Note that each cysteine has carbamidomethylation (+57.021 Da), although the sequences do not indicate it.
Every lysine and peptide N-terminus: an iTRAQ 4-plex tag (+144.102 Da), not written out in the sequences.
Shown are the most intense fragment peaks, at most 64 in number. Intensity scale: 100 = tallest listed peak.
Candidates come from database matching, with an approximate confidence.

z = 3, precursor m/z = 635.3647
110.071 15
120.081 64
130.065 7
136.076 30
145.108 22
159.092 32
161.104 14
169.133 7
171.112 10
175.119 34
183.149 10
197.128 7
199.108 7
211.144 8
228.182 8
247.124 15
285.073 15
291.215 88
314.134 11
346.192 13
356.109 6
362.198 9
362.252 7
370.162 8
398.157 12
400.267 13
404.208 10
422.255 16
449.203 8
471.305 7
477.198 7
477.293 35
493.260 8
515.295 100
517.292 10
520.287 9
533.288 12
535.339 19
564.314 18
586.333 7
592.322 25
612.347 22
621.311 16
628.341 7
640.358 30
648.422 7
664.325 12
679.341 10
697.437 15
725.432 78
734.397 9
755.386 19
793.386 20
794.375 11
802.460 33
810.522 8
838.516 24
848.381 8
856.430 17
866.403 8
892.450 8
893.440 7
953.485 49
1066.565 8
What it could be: {"VGVDPLIIPTDYWK": 0.99}
Modified residues: only the fixed ones
Molecular formula: C86[13C]6H142N18[15N]2O23
Mass error: +1.3 ppm
Protein's organism: Mus musculus
Observed mass: 1903.072 Da
Residues whose order the peaks leave open: V1-V3
Assignments: 136.08 = imm(Y), 145.11 = intact tag, 159.09 = imm(W), 171.11 = internal PT-CO, 183.15 = internal PL-CO, 199.11 = internal PT, 211.14 = internal PL, 291.22 = y1, 314.13 = internal PTD, 400.27 = b3, 477.20 = internal PTDY, 477.29 = y2, 515.30 = b4, 612.35 = b5, 640.36 = y3, 697.44 = a6, 725.43 = b6, 755.39 = y4, 810.52 = a7, 838.52 = b7, 856.43 = y5, 953.49 = y6, 1066.57 = y7

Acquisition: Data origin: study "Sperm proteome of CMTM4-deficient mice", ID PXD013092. Source species: Mus musculus. Conditions of this sample: material: sperm; itraq mix: Cmtm4 knockout and wild type. Protease: trypsin. Data acquired on Q Exactive.